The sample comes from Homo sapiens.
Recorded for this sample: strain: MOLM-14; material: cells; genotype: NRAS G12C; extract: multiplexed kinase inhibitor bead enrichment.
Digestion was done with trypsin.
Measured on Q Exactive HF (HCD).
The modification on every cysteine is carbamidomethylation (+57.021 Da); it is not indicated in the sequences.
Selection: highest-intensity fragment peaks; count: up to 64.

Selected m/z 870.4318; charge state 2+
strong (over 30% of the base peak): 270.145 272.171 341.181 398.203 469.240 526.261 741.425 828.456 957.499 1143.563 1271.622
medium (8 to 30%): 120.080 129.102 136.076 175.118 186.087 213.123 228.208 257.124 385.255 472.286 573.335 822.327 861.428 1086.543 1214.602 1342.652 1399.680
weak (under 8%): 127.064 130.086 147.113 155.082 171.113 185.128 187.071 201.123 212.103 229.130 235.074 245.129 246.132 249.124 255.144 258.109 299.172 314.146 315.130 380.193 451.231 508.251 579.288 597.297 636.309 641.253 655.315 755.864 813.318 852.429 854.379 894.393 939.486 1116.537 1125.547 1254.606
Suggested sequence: [Acetyl]-GLGAGAGAGEESPATSLPR (good)
Modifications: acetylation on the N-terminus
Monoisotopic mass: 1738.8486 Da
Intensity explained: 89%
Backbone bonds with an ion: 16 of 18
From protein: Membrane-associated progesterone receptor component 2 (PGRMC2, O15173)
Location: 79-97
Organism: Homo sapiens
Measured neutral mass: 1738.849 Da
Residues whose order the peaks leave open: G1-L2, P13-A14
Fragment annotation: 398.203: b5, 270.145: b3, 1143.563: y11, 1271.622: y13, 341.181: b4, 741.425: y7, 828.456: y8, 272.171: y2, 957.499: y9, 526.261: b7, 469.240: b6, 1399.680: y15, 213.123: b2, 1214.602: y12, 1086.543: y10, 472.286: y4, 175.118: y1, 1342.652: y14, 385.255: y3, 257.124: internal-GAGA, 861.428: p-H2O^2, 186.087: internal-GAG, 573.335: y5, 201.123: internal-SL, 597.297: b8, 1125.547: y11-H2O, 380.193: b5-H2O, 508.251: b7-H2O, 939.486: y9-H2O, 187.071: internal-GE, 171.113: internal-LG, 894.393: b11-H2O, 636.309: y13^2, 1254.606: y13-NH3, 299.172: internal-LGAG, 255.144: y2-NH3, 451.231: b6-H2O, 258.109: internal-AGE, 185.128: a2, 315.130: internal-GAGE, 579.288: b8-H2O, 755.864: y17-NH3^2